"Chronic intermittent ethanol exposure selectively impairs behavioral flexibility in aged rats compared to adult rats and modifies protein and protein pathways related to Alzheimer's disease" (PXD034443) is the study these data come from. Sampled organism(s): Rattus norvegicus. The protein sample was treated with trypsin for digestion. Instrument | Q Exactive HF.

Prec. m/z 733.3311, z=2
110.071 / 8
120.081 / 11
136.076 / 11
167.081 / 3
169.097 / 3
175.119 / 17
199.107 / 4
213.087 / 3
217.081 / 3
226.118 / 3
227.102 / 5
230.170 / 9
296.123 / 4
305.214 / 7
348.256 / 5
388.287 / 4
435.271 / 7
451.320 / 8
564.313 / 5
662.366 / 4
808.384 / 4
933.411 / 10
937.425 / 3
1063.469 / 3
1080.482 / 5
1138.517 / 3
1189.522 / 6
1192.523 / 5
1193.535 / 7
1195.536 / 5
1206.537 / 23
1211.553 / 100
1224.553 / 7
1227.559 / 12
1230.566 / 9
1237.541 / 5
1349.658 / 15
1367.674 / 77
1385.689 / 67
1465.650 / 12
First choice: (tmtpro)-GS(ph)EDEEFIR [fairly high, 90%]
Modified residues: a TMTpro tag on the N-terminus and phosphorylation on S2
Molecular formula: C53[13C]7H94N13[15N]2O25P
Calculated monoisotopic mass: 1464.6458 Da
Precursor mass error: +1.2 ppm
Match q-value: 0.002
Measured neutral mass: 1464.648 Da
Peptide ends: one end was not made by the enzyme
Labelled peaks: immonium F at 120.081, y(1) at 175.119, whole tag at 305.214, y(3) at 435.271, y(4) at 564.313, y(6) at 808.384, b(6)-H3PO4 at 933.411, y(7) at 937.425, b(7)-H3PO4 at 1080.482, prec at 1465.650